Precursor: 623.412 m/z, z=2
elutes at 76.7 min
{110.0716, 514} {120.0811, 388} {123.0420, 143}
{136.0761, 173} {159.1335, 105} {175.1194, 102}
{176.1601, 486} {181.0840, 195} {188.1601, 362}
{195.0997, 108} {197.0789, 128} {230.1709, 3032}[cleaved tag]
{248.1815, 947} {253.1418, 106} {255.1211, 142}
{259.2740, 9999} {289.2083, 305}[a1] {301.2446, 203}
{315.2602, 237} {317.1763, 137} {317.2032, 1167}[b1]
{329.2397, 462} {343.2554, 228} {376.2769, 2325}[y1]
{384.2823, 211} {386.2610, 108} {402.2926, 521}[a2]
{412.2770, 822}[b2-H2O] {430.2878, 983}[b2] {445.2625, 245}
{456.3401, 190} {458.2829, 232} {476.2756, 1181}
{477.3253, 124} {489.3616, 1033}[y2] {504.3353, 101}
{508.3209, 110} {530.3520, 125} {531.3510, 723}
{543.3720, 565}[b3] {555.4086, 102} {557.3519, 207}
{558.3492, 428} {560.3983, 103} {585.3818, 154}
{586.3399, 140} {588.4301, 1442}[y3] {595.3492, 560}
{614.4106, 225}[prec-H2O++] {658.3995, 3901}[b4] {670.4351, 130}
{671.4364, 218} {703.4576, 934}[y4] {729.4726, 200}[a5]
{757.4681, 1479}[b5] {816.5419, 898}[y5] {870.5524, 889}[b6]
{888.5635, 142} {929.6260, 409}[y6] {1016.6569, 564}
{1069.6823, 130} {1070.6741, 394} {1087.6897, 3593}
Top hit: (tmt)-SILDVIK(tmt)
Confidence: weak
Alternatives: (tmt)-SLIDVLK(tmt) (weak)
The sequence fits with Ile and with Leu.
Measured neutral mass: 1244.809 Da

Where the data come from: The sample originates from Bacillus subtilis PY79. Sample conditions: strain: PY79; material: mature spores; extract: high pH reversed-phase peptide fraction; fraction: 6. Peptides were generated by digestion with trypsin. Mass spectrometer: Orbitrap Fusion.